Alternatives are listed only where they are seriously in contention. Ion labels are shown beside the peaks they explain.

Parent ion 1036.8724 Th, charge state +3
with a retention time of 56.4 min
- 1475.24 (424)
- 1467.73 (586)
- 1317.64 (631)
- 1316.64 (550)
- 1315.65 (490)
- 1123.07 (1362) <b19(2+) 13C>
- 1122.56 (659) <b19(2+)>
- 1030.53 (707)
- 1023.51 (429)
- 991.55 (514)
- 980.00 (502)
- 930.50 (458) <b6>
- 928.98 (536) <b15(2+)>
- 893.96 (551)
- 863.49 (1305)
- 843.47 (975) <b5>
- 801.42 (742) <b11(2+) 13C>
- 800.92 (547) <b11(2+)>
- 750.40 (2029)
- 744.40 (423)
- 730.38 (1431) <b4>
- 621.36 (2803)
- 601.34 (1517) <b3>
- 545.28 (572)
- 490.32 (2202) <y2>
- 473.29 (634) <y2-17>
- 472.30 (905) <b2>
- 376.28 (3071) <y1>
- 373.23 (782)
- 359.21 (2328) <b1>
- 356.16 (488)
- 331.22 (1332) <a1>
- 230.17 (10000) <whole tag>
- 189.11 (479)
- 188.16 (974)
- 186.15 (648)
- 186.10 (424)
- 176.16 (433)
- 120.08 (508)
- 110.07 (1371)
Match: [TMT6plex]-ELEEISERLE[Methyl]EAGGATSAQVEM[Oxidation]NK[TMT6plex]
Estimated confidence: 0.10
Also possible: [TMT6plex]-ELEEISERLEE[Methyl]AGGATSAQVEM[Oxidation]NK[TMT6plex] - 0.10; [TMT6plex]-ELEEISE[Methyl]RLEEAGGATSAQVEM[Oxidation]NK[TMT6plex] - 0.10
The peaks do not settle the modification site.

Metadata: Taxon: Mus musculus. Experimental condition: strain: C57BL/6 background; material: tibialis anterior muscle; health: mixed: healthy and Duchenne muscular dystrophy models; time: 16 weeks of age; multiplexed genotypes: wild type, mdx, mdx52 (3 mice each); fraction: IEF fraction 30. Proteins were proteolysed with trypsin. Fragmentation by HCD; spectra measured on Q Exactive.